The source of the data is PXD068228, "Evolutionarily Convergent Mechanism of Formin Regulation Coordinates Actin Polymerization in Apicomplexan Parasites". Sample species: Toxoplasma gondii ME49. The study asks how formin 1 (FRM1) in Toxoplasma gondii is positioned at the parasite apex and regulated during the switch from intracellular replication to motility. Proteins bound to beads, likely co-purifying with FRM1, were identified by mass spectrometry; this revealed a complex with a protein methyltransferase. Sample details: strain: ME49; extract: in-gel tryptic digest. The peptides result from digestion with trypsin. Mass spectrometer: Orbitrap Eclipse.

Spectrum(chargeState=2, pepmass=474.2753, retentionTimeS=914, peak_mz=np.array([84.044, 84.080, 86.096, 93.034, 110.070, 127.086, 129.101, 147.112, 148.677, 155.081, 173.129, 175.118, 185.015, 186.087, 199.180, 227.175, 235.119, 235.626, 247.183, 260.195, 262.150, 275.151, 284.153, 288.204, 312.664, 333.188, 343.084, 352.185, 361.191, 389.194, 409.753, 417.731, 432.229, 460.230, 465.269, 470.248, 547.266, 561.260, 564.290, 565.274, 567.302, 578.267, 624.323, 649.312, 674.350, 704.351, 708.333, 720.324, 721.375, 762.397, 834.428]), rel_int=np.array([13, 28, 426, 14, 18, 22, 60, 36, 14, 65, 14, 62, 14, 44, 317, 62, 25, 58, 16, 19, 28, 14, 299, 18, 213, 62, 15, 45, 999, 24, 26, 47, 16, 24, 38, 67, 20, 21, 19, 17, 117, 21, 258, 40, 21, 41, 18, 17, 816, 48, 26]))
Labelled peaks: 361.191 y7^2+, 721.375 y7, 86.096 immonium L/I, 199.180 a2, 284.153 y5^2+, 624.323 y6, 312.664 y6^2+, 567.302 y5, 470.248 y4, 155.081 PG internal, 227.175 b2, 333.188 y3, 175.118 y1, 235.626 y4^2+, 417.731 y8^2+, 352.185 y7-18^2+, 704.351 y7-17, 465.269 p-18^2+, 262.150 y2, 235.119 PH internal, 460.230 PGPHA internal, 389.194 PGPH internal, 127.086 PG-28 internal, 110.070 immonium H, 275.151 y5-18^2+
Peptide candidates:
* ILPGPHASR [99%]
Mods: none | Precursor mass error: +1.3 ppm | Share of listed intensity explained: 87% | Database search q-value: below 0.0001 | Residues whose order the peaks leave open: none